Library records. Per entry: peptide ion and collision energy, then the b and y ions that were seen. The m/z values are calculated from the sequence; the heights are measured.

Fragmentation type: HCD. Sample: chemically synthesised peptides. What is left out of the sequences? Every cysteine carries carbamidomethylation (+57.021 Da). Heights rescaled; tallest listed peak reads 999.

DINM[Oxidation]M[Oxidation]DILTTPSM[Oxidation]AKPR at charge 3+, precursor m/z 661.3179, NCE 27
MZ 229.118; h 354; label b2 / MZ 272.172; h 146; label y2 / MZ 309.673; h 21; label y5^2 / MZ 343.161; h 187; label b3
MZ 400.267; h 42; label y3 / MZ 401.716; h 874; label y7^2 / MZ 452.239; h 291; label y8^2 / MZ 471.304; h 42; label y4
MZ 490.197; h 125; label b4 / MZ 502.763; h 333; label y9^2 / MZ 559.305; h 541; label y10^2 / MZ 615.847; h 208; label y11^2
MZ 618.339; h 42; label y5 / MZ 637.232; h 146; label b5 / MZ 673.361; h 354; label y12^2 / MZ 705.371; h 62; label y6
MZ 746.879; h 479; label y13^2 / MZ 752.259; h 62; label b6 / MZ 802.424; h 625; label y7 / MZ 820.396; h 416; label y14^2
MZ 865.343; h 125; label b7 / MZ 877.418; h 999; label y15^2 / MZ 903.472; h 146; label y8 / MZ 978.427; h 42; label b8
MZ 1004.519; h 167; label y9 / MZ 1117.603; h 62; label y10

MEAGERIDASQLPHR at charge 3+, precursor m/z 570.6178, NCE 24
MZ 175.119; h 40; label y1 / MZ 205.119; h 30; label y3^2 / MZ 261.090; h 230; label b2 / MZ 332.127; h 20; label b3
MZ 369.206; h 10; label y6^2 / MZ 404.725; h 20; label y7^2 / MZ 409.231; h 230; label y3 / MZ 451.705; h 20; label b8^2
MZ 487.224; h 30; label b9^2 / MZ 522.315; h 60; label y4 / MZ 530.740; h 20; label b10^2 / MZ 594.769; h 70; label b11^2
MZ 650.373; h 20; label y5 / MZ 651.311; h 40; label b12^2 / MZ 661.352; h 30; label y11^2 / MZ 689.863; h 180; label y12^2
MZ 725.381; h 999; label y13^2 / MZ 737.405; h 20; label y6 / MZ 768.367; h 20; label b14^2 / MZ 789.903; h 370; label y14^2
MZ 808.442; h 20; label y7 / MZ 902.404; h 20; label b8 / MZ 973.441; h 10; label b9 / MZ 1060.473; h 10; label b10
MZ 1188.531; h 30; label b11 / MZ 1301.615; h 20; label b12

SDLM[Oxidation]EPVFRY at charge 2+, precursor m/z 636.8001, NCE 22
MZ 182.081; h 210; label y1 / MZ 203.066; h 60; label b2 / MZ 316.150; h 140; label b3 / MZ 338.182; h 210; label y2
MZ 463.186; h 320; label b4 / MZ 479.229; h 230; label y7^2 / MZ 485.251; h 150; label y3 / MZ 535.771; h 420; label y8^2
MZ 546.263; h 320; label b9^2 / MZ 584.319; h 40; label y4 / MZ 592.228; h 280; label b5 / MZ 681.372; h 999; label y5
MZ 689.281; h 10; label b6 / MZ 788.349; h 70; label b7 / MZ 810.414; h 519; label y6 / MZ 935.418; h 70; label b8
MZ 957.450; h 390; label y7 / MZ 1070.534; h 30; label y8 / MZ 1091.519; h 160; label b9

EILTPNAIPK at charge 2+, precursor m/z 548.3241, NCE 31
MZ 147.113; h 120; label y1 / MZ 243.134; h 360; label b2 / MZ 244.166; h 480; label y2 / MZ 320.195; h 210; label y6^2
MZ 356.218; h 70; label b3 / MZ 357.250; h 40; label y3 / MZ 370.719; h 100; label y7^2 / MZ 428.287; h 30; label y4
MZ 457.266; h 30; label b4 / MZ 542.330; h 30; label y5 / MZ 639.382; h 999; label y6 / MZ 739.398; h 20; label b7
MZ 740.430; h 400; label y7 / MZ 853.514; h 460; label y8

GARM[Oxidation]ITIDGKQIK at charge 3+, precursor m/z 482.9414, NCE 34
MZ 129.066; h 50; label b2 / MZ 147.113; h 350; label y1 / MZ 216.605; h 120; label b4^2 / MZ 258.679; h 20; label y4^2
MZ 260.197; h 80; label y2 / MZ 273.147; h 60; label b5^2 / MZ 285.167; h 120; label b3 / MZ 287.190; h 440; label y5^2
MZ 323.671; h 519; label b6^2 / MZ 344.703; h 220; label y6^2 / MZ 380.213; h 10; label b7^2 / MZ 388.255; h 190; label y3
MZ 401.245; h 90; label y7^2 / MZ 432.202; h 240; label b4 / MZ 437.726; h 10; label b8^2 / MZ 451.769; h 40; label y8^2
MZ 516.350; h 60; label y4 / MZ 530.284; h 10; label b10^2 / MZ 545.286; h 320; label b5 / MZ 573.372; h 500; label y5
MZ 594.314; h 80; label b11^2 / MZ 646.334; h 549; label b6 / MZ 650.856; h 20; label b12^2 / MZ 659.879; h 20; label y11^2
MZ 688.399; h 999; label y6 / MZ 759.418; h 60; label b7 / MZ 801.483; h 330; label y7 / MZ 874.445; h 80; label b8
MZ 902.531; h 90; label y8 / MZ 931.467; h 20; label b9 / MZ 1059.562; h 20; label b10

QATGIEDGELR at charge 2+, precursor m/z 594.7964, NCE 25
MZ 175.119; h 40; label y1 / MZ 200.103; h 200; label b2 / MZ 288.203; h 110; label y2 / MZ 301.151; h 50; label b3
MZ 358.172; h 20; label b4 / MZ 416.214; h 20; label y7^2 / MZ 417.246; h 20; label y3 / MZ 444.725; h 30; label y8^2
MZ 471.256; h 30; label b5 / MZ 474.267; h 200; label y4 / MZ 495.249; h 190; label y9^2 / MZ 589.294; h 340; label y5
MZ 718.337; h 999; label y6 / MZ 831.421; h 120; label y7 / MZ 888.442; h 330; label y8 / MZ 989.490; h 509; label y9
MZ 1060.527; h 60; label y10

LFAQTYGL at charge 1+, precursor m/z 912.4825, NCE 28
MZ 189.123; h 70; label y2 / MZ 261.160; h 999; label b2 / MZ 332.197; h 529; label b3 / MZ 352.187; h 280; label y3
MZ 453.234; h 280; label y4 / MZ 460.255; h 500; label b4 / MZ 561.303; h 500; label b5 / MZ 581.293; h 290; label y5
MZ 652.330; h 180; label y6 / MZ 724.366; h 310; label b6 / MZ 781.388; h 160; label b7

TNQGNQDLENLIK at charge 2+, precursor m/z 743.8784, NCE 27
MZ 147.113; h 450; label y1 / MZ 216.098; h 480; label b2 / MZ 260.197; h 360; label y2 / MZ 344.156; h 260; label b3
MZ 373.281; h 150; label y3 / MZ 401.178; h 100; label b4 / MZ 487.324; h 370; label y4 / MZ 515.221; h 90; label b5
MZ 543.793; h 20; label y9^2 / MZ 616.366; h 370; label y5 / MZ 636.333; h 549; label y11^2 / MZ 643.279; h 70; label b6
MZ 693.355; h 120; label y12^2 / MZ 729.451; h 310; label y6 / MZ 758.306; h 50; label b7 / MZ 844.477; h 559; label y7
MZ 871.390; h 30; label b8 / MZ 972.536; h 300; label y8 / MZ 1000.433; h 20; label b9 / MZ 1086.579; h 290; label y9
MZ 1114.476; h 40; label b10 / MZ 1143.600; h 999; label y10 / MZ 1227.560; h 60; label b11 / MZ 1271.659; h 190; label y11
MZ 1340.644; h 20; label b12

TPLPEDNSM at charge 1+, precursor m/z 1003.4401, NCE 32
MZ 199.108; h 200; label b2 / MZ 237.090; h 50; label y2 / MZ 312.192; h 130; label b3 / MZ 351.133; h 20; label y3
MZ 409.245; h 60; label b4 / MZ 466.160; h 60; label y4 / MZ 538.287; h 40; label b5 / MZ 595.203; h 20; label y5
MZ 653.314; h 70; label b6 / MZ 692.256; h 999; label y6 / MZ 767.357; h 20; label b7 / MZ 805.340; h 110; label y7
MZ 854.389; h 20; label b8 / MZ 902.392; h 40; label y8

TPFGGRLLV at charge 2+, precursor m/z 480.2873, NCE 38
MZ 118.086; h 20; label y1 / MZ 199.108; h 100; label b2 / MZ 231.170; h 20; label y2 / MZ 346.176; h 10; label b3
MZ 429.763; h 110; label y8^2 / MZ 557.377; h 60; label y5 / MZ 614.398; h 849; label y6 / MZ 761.467; h 999; label y7
MZ 858.520; h 90; label y8

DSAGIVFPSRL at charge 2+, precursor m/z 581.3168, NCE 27
MZ 203.066; h 50; label b2 / MZ 274.103; h 40; label b3 / MZ 331.125; h 539; label b4 / MZ 375.235; h 10; label y3
MZ 444.209; h 290; label b5 / MZ 472.288; h 420; label y4 / MZ 543.277; h 100; label b6 / MZ 619.356; h 659; label y5
MZ 690.346; h 20; label b7 / MZ 718.425; h 999; label y6 / MZ 831.509; h 80; label y7 / MZ 888.530; h 190; label y8
MZ 959.567; h 30; label y9

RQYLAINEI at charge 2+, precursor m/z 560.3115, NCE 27
MZ 132.102; h 170; label y1 / MZ 261.145; h 50; label y2 / MZ 281.161; h 40; label b4^2 / MZ 285.167; h 30; label b2
MZ 316.679; h 80; label b5^2 / MZ 373.221; h 40; label b6^2 / MZ 375.187; h 110; label y3 / MZ 430.243; h 30; label b7^2
MZ 448.230; h 80; label b3 / MZ 494.764; h 260; label b8^2 / MZ 561.314; h 280; label b4 / MZ 632.352; h 979; label b5
MZ 745.436; h 999; label b6 / MZ 859.478; h 719; label b7 / MZ 988.521; h 440; label b8